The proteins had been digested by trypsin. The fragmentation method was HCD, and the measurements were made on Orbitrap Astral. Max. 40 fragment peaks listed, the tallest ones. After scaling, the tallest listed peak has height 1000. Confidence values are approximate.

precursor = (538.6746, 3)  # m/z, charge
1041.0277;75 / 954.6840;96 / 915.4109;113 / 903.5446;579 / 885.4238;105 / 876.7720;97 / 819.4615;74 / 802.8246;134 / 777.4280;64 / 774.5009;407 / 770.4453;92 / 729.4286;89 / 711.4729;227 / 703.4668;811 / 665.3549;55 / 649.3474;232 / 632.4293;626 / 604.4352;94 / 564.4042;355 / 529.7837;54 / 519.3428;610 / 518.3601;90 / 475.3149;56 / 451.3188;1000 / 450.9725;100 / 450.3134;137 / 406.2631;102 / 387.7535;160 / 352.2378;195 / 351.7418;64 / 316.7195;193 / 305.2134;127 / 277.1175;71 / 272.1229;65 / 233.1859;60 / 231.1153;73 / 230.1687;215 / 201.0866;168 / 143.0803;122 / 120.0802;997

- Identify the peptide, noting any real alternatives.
  [+304.2071]-TLLAAEFLK[+304.2071] (prob. 99%)

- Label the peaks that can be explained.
  451.3188 -> y1; 564.4042 -> y2; 711.4729 -> y3; 406.2631 -> b1; 519.3428 -> b2; 632.4293 -> b3; 703.4668 -> b4; 774.5009 -> b5; 903.5446 -> b6; 604.4352 -> a3; 143.0803 -> int(AA); 201.0866 -> int(AE); 272.1229 -> int(AAE); 277.1175 -> int(EF); 120.0802 -> immonium F; 305.2134 -> tag ion

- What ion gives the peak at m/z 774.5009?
  The ion b5 gives the peak at m/z 774.5009; it corresponds to the first 5 residues (TLLAA), charge 1+.